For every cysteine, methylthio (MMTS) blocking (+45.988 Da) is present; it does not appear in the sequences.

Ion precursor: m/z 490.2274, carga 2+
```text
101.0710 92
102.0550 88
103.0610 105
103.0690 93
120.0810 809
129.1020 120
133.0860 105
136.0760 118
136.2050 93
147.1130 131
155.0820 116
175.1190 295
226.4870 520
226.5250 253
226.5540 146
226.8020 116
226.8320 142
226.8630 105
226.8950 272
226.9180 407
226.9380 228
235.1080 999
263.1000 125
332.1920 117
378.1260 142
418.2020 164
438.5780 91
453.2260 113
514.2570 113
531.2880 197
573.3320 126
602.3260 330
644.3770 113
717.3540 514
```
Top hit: DFDALNER
Estimated probability: 0.99
Modifications: none
Calculated mass: 978.4407 Da
Precursor error: -0.4 ppm
Share of listed intensity explained: 50%
Cleavages seen: 5 of 7
Protein: ADP-ribosylation factor-like protein 13B (ARL13B, Q3SXY8)
Measured neutral mass: 978.440 Da
Residues the ladder does not order: D1-F2, N6-E7
Explained peaks:
m/z 102.0550: immonium E
m/z 120.0810: immonium F
m/z 175.1190: y1
m/z 235.1080: a2
m/z 263.1000: b2
m/z 378.1260: b3
m/z 418.2020: y3
m/z 514.2570: y4-NH3
m/z 531.2880: y4
m/z 602.3260: y5
m/z 717.3540: y6

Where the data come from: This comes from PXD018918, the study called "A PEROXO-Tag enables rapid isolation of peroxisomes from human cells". This sample is of Homo sapiens origin. Digestion: trypsin. The mass spectrometer used for acquisition was Q Exactive HF-X.